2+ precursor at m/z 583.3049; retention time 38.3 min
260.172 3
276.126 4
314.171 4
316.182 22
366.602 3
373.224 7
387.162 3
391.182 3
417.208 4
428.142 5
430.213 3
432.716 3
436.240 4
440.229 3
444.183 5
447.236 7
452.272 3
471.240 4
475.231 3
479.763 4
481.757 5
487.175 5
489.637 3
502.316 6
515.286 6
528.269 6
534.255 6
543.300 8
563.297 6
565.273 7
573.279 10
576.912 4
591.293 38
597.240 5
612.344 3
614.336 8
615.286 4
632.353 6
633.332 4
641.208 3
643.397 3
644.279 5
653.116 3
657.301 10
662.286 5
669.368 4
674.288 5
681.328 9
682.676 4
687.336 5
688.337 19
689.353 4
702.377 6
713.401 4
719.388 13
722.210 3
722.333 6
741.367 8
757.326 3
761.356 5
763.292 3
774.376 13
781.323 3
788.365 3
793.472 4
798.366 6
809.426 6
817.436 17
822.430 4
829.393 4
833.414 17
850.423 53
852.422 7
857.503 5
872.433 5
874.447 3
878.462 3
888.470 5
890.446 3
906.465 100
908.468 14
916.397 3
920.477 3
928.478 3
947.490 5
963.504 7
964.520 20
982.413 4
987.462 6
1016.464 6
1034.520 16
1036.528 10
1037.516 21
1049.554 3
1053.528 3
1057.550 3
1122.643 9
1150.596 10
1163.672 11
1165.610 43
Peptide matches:
1. KMPKFSMPSL 0.99
Molecular formula: C53H88N12O13S2; Monoisotopic mass: 1164.6035 Da; Error: -7.1 ppm; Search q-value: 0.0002; From protein: Neuroblast differentiation-associated protein AHNAK (AHNAK, Q09666); Taxon: Homo sapiens
Assignments: y3 at 316.182; y4 at 447.236; y5 at 534.255; y6 at 681.328; y7 at 809.426; y8 at 906.465; y9 at 1037.516; b5 at 632.353; b6 at 719.388; b7 at 850.423; b8 at 947.490; b9 at 1034.520; y8-H2O at 888.470; b5-H2O at 614.336; b6-NH3 at 702.377; b7-NH3 at 833.414; b7-NH3^2 at 417.208; a7 at 822.430; parent at 1165.610; internal PKF at 373.224; internal PKFSM at 591.293

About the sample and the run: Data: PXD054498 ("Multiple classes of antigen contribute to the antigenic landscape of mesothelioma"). The material is from Homo sapiens. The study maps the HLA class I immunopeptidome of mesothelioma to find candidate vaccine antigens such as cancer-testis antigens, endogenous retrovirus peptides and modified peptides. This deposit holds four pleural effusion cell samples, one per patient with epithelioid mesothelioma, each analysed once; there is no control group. Experimental condition: material: pleural effusion cells; clinical group: epithelioid malignant pleural mesothelioma; extract: HLA class I peptides (W6/32 immunoprecipitation). Was there a digestion step? No, the peptides were measured without protease treatment. The measurements were made on Bruker Daltonics timsTOF series.